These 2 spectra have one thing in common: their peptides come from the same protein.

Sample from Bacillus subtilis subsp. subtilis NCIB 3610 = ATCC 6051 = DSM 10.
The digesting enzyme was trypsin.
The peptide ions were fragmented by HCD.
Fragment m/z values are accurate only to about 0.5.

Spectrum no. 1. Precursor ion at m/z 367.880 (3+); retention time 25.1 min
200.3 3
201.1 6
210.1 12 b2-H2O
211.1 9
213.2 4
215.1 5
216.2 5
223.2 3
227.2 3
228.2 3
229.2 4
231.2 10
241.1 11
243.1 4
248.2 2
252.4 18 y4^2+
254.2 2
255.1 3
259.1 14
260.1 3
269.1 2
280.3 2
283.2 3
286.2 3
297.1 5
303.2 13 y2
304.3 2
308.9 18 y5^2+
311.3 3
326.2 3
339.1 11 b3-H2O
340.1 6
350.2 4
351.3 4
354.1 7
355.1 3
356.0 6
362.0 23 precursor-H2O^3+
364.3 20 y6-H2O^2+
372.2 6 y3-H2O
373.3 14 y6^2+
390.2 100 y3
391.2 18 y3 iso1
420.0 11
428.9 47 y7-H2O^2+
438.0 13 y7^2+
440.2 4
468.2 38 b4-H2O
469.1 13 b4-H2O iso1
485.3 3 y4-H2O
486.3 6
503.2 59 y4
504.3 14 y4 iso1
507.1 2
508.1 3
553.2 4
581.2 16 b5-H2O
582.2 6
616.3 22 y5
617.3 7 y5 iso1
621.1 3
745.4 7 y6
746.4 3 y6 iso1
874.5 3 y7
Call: QVEELLSKR - firm

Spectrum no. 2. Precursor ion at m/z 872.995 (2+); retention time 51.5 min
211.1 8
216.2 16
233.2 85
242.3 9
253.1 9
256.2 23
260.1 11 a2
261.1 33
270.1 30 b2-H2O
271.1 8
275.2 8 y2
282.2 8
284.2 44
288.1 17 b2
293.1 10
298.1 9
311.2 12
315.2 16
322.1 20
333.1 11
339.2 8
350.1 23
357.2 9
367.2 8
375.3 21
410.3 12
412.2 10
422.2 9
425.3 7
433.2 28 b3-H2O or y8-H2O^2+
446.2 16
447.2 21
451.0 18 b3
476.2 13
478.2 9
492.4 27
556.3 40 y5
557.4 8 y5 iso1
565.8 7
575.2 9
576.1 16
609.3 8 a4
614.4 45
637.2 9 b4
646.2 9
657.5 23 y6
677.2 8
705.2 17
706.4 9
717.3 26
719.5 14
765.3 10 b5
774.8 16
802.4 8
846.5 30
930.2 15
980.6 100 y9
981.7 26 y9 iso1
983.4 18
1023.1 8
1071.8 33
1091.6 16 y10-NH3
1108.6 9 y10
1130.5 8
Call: WTYWQPLITPALKK - firm

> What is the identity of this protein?
Uncharacterized protein YjcH (yjcH, O31630).

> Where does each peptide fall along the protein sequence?
QVEELLSKR (58-66), WTYWQPLITPALKK (225-238).

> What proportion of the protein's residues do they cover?
Covered residues: 23/240 (10%).